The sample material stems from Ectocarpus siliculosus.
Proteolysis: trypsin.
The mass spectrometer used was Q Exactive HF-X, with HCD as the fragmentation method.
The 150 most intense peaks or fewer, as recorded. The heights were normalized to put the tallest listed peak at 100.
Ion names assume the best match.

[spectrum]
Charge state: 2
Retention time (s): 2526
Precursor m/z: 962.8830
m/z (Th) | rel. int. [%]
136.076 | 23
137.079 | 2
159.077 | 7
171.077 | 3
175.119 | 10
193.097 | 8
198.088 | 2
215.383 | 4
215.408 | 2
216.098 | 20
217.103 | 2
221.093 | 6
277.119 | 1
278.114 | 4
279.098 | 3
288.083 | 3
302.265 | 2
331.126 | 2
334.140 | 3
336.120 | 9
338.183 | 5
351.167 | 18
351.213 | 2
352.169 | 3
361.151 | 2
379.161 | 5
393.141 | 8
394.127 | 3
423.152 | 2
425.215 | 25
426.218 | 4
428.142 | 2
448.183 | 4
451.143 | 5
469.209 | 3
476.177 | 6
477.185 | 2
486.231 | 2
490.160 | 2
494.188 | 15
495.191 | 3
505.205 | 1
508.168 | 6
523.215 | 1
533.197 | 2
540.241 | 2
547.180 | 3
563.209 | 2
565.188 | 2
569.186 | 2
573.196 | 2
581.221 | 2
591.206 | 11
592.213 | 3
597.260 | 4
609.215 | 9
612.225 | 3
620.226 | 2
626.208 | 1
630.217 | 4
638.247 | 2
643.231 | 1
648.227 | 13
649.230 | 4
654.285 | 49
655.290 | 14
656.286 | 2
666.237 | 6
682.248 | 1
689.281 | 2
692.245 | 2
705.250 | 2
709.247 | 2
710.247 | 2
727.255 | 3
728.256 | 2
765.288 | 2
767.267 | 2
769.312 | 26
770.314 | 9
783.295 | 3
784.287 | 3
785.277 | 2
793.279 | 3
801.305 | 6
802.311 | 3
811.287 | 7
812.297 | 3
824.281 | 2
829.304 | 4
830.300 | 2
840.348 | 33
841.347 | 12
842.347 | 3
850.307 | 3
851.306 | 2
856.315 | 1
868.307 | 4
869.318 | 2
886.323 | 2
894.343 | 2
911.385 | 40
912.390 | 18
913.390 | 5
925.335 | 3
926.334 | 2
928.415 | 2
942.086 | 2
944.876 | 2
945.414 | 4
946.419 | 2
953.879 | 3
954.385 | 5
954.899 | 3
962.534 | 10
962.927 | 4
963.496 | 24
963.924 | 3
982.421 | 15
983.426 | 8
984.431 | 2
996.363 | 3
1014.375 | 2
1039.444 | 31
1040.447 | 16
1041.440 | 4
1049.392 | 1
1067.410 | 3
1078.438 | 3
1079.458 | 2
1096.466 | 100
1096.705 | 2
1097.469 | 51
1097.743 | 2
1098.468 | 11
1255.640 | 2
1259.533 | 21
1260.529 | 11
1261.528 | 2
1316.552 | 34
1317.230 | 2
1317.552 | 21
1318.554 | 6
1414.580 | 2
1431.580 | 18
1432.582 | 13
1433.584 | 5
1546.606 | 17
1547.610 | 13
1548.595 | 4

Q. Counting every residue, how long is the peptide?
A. 20 residues in total.

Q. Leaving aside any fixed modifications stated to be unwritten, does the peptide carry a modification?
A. No.

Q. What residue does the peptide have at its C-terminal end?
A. R, that is, arginine.

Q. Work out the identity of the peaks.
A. 175.12: y1 +R | 338.18: y2 +Y | 425.22: y3 +S | 540.24: y4 +D | 597.26: y5 +G | 654.29: y6 +G | 769.31: y7 +D | 840.35: y8 +A | 911.39: y9 +A | 982.42: y10 +A | 1039.44: y11 +G | 1096.47: y12 +G | 1259.53: y13 +Y | 1316.55: y14 +G | 1431.58: y15 +D | 1546.61: y16 +D | 159.08: b2 +TG | 216.10: b3 +G | 379.16: b4 +Y | 494.19: b5 +D | 609.22: b6 +D | 666.24: b7 +G | 829.30: b8 +Y | 886.32: b9 +G | 1014.38: b11 +GA | 523.22: y4-17 | 765.29: y16-17^2+ | 198.09: b3-18 | 361.15: b4-18 | 476.18: b5-18 | 591.21: b6-18 | 648.23: b7-18 | 811.29: b8-18 | 868.31: b9-18 | 925.34: b10-18 | 996.36: b11-18 | 1067.41: b12-18 | 351.17: a4 | 581.22: a6 | 638.25: a7 | 801.31: a8 | 953.88: precursor-18^2+ | 193.10: internal-GY-28 | 221.09: internal-GY | 278.11: internal-GGY | 279.10: internal-YD | 288.08: internal-DDG | 336.12: internal-GYD | 393.14: internal-GGYD | 394.13: internal-YDD | 423.15: internal-GDSY | 451.14: internal-GYDD | 136.08: imm Y | 137.08: imm Y isotope | 217.10: b3 isotope | 352.17: a4 isotope | 426.22: y3 isotope | 477.19: b5-18 isotope | 495.19: b5 isotope | 592.21: b6-18 isotope | 649.23: b7-18 isotope | 655.29: y6 isotope | 770.31: y7 isotope | 802.31: a8 isotope | 812.30: b8-18 isotope | 830.30: b8 isotope | 841.35: y8 isotope | 842.35: y8 2nd isotope | 912.39: y9 isotope | 913.39: y9 2nd isotope | 926.33: b10-18 isotope | 954.39: precursor-18^2+ isotope | 983.43: y10 isotope | 984.43: y10 2nd isotope | 1040.45: y11 isotope | 1097.47: y12 isotope | 1098.47: y12 2nd isotope | 1260.53: y13 isotope | 1261.53: y13 2nd isotope | 1317.55: y14 isotope | 1318.55: y14 2nd isotope | 1432.58: y15 isotope | 1433.58: y15 2nd isotope | 1547.61: y16 isotope

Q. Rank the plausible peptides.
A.
* TGGYDDGYGGAAADGGDSYR - 0.99

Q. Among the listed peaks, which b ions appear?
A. b2, b3, b4, b5, b6, b7, b8, b9 and b11.

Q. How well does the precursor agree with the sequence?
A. The calculated m/z equals 962.8826; accordingly, the error equals +0.4 ppm.

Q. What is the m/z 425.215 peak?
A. The ion y3 accounts for m/z 425.215: the last 3 residues (SYR), charge 1+.